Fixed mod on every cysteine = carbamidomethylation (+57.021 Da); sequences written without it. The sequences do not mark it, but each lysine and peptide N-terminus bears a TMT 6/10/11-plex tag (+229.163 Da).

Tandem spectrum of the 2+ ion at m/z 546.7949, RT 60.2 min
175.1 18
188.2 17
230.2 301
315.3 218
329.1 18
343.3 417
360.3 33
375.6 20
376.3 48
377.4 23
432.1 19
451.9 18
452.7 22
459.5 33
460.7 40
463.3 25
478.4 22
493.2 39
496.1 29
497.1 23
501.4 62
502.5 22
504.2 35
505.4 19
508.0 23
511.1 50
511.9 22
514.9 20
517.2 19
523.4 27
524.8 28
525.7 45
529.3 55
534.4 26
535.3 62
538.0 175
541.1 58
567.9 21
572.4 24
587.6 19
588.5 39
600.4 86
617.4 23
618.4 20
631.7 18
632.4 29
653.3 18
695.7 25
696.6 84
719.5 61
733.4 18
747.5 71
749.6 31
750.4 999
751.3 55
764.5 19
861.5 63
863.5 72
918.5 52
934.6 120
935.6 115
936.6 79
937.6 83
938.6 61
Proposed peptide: LPCFNGR
Confidence: very strong, 99%
Next best: none in contention
PTMs: only the fixed ones
Formula: C45[13C]4H78N13[15N]O12S
Precursor mass error: +0.3 ppm
Backbone bonds with an ion: 5 of 6
Measured neutral mass: 1091.575 Da
Residues the ladder does not order: P2-C3
Labelled peaks: 750.4 [y6], 343.3 [b1], 315.3 [a1], 538.0 [precursor-H2O²⁺], 600.4 [b3], 747.5 [b4], 861.5 [b5], 719.5 [a4], 751.3 [y6+i], 918.5 [b6], 493.2 [y4], 572.4 [a3]

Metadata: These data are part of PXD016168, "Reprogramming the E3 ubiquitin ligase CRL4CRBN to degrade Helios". The sample was prepared from Homo sapiens. The sample: run type: fraction series; strain: Jurkat; material: cells; health: T-cell acute lymphoblastic leukemia cell line; time: 4 hours; tmt channels: vehicle (DMSO) x3, ALV1 1 µM, ALV2 1 µM; fraction: 15. Proteins were cut into peptides with trypsin. Tandem mass spectra were obtained on Orbitrap Fusion Lumos by means of CID fragmentation. Fragment masses are of low resolution, good to about 0.5 m/z.